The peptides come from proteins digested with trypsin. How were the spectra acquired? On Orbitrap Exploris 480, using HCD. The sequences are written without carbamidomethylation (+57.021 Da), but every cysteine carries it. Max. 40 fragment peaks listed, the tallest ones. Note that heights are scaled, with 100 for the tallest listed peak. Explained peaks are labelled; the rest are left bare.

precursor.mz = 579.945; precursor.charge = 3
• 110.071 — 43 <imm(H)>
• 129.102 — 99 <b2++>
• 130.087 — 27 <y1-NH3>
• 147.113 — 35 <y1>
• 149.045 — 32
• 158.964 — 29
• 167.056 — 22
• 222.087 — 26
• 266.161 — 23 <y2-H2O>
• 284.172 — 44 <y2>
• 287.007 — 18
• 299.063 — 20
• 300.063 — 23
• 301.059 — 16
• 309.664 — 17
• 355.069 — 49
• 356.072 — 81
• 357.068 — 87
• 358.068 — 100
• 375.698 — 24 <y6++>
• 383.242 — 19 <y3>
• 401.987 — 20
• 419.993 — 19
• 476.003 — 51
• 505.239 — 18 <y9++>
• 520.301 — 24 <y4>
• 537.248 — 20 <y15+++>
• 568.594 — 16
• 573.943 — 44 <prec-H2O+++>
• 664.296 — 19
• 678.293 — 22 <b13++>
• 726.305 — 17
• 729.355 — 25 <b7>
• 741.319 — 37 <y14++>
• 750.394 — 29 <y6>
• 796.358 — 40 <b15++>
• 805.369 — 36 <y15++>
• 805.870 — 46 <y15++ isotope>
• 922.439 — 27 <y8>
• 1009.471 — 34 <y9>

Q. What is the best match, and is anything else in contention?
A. KKGDDGQSGDTEHVHK (99%)